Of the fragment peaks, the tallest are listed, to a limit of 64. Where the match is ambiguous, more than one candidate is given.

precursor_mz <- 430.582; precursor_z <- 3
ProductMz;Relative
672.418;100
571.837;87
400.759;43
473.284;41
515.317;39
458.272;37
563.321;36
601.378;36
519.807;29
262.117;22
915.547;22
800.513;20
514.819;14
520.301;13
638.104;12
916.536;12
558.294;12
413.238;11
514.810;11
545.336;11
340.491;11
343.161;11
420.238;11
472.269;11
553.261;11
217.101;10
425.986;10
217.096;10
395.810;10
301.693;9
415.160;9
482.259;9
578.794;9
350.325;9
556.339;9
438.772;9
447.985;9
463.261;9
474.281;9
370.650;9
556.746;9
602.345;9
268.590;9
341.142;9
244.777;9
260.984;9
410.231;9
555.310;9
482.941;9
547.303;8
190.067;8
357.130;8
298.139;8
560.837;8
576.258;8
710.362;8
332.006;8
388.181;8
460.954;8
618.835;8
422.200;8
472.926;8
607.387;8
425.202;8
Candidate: FNIDKAKNLRA (99%)
Elemental formula: C57H96N18O16
Backbone bonds with an ion: 7 of 10
Protein match: Urocortin-3 (Ucn3, Q924A4)
Location: 138-148
Organism: Mus musculus
Residues whose order the peaks leave open: N8-A11
Fragment annotation: b2 at 262.117; internal-NID at 343.161; y7++ at 400.759; y8++ at 458.272; y4 at 473.284; y9++ at 514.810; y10-NH3++ at 563.321; y10++ at 571.837; y5 at 601.378; y6 at 672.418; y7 at 800.513; y8 at 915.547

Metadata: Sampled organism(s): Mus musculus. Keep in mind that nobody digested this sample with a protease before measuring it. Data were collected on timsTOF HT.